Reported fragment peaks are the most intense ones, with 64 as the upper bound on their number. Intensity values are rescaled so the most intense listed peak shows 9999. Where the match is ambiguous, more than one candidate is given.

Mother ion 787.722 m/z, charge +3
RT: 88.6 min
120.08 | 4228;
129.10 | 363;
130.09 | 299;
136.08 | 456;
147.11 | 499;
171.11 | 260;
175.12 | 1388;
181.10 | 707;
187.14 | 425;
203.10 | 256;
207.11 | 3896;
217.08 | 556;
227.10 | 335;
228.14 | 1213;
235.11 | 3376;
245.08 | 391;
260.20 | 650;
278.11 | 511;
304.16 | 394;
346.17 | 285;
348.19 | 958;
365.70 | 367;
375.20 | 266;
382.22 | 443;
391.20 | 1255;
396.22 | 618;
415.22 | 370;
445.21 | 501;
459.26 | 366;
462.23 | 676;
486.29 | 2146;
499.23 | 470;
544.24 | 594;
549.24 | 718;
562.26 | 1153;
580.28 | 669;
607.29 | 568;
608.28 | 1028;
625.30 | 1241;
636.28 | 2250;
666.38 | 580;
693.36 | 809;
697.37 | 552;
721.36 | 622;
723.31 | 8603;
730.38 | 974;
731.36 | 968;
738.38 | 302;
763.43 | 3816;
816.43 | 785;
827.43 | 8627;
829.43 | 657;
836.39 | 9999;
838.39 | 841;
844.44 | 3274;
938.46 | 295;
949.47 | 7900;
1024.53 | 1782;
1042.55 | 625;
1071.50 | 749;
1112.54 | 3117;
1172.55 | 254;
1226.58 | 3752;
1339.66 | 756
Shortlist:
1. FPGLQMGLPTFTDEPPM[+15.9949]PELK (confidence 0.99)
Modifications: oxidation on M17; Chemical formula: C108H165N23O32S2; Monoisotopic mass: 2360.1432 Da; Bonds covered: 10 of 20; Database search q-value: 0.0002; Taxon: Drosophila melanogaster; Observed mass: 2360.144 Da; Stretches of unproven order: F1-G7, P9-T10, D13-E14, P16-M17, P18-E19
Marked peaks:
F immonium: 120.08
y1-H2O: 129.10
y1-NH3: 130.09
y1: 147.11
y2: 260.20
int PTF: 346.17
y6^2: 365.70
int PGLQ: 396.22
int LPTF: 459.26
y4: 486.29
y6-CH4SO: 666.38
y6: 730.38
b7: 731.36
y7-CH4SO: 763.43
y7: 827.43
b8: 844.44
y8-H2O: 938.46
b10-H2O: 1024.53
b10: 1042.55
y9: 1071.50
y10: 1172.55

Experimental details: The sample was prepared from Drosophila melanogaster. Digest: trypsin. The mass spectrometer was Q Exactive.